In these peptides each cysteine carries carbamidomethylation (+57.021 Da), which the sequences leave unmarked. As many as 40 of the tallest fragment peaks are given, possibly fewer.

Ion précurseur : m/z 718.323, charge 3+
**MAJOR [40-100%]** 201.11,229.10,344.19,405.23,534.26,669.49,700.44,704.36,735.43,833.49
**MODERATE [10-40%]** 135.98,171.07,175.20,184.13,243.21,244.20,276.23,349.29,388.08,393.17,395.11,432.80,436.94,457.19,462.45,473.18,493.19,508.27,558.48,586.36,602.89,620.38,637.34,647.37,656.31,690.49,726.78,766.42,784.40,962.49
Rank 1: DLDLEPLS[Phospho]DLEEGLEETR (very high, 99%)
Modified residues: phosphorylation on S8 | Share of listed intensity explained: 52% | Cleavages seen: 12 of 17 | From protein: Lysine-specific demethylase 5A (KDM5A, P29375) | Protein positions: 1104-1121 | Protein's organism: Homo sapiens | Precursor neutral mass: 2151.947 Da | Order not fixed by the main ion series: D1-L2, P6-L10
Annotation: 175.20: y1, 276.23: y2, 405.23: y3, 534.26: y4, 647.37: y5, 704.36: y6, 833.49: y7, 962.49: y8, 784.40: y13++, 229.10: b2, 344.19: b3, 457.19: b4, 586.36: b5, 201.11: a2

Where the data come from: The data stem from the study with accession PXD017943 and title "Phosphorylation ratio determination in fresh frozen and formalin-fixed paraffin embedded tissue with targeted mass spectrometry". Species of origin: Homo sapiens. Recorded for this sample: material: fresh frozen brain tissue; clinical group: glioblastoma multiforme. MS/MS acquired on Orbitrap Fusion Lumos. The fragment scans are low resolution (about ±0.5 m/z).